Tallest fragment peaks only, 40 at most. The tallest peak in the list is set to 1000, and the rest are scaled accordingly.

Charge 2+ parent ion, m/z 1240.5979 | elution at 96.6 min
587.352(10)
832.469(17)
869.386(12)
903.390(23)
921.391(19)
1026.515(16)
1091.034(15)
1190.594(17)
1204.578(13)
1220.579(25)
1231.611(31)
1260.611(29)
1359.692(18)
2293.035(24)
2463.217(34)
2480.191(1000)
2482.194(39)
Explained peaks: 587.35 -> y6, 1260.61 -> y12, 1359.69 -> y13, 921.39 -> b10, 1220.58 -> b13, 903.39 -> b10-H2O, 1231.61 -> prec-H2O 2+, 2480.19 -> prec
Possible sequences:
  VSN[+0.9840]GAGTM[+15.9949]SVSLVADENPFAQGALK (0.50)
  none of these (0.50)
Measured neutral mass: 2479.181 Da

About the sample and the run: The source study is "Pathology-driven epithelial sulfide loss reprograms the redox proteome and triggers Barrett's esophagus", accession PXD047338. The sample was sourced from Homo sapiens. Conditions of this sample: material: esophageal biopsy. Digest: trypsin. Acquisition instrument: timsTOF Pro 2.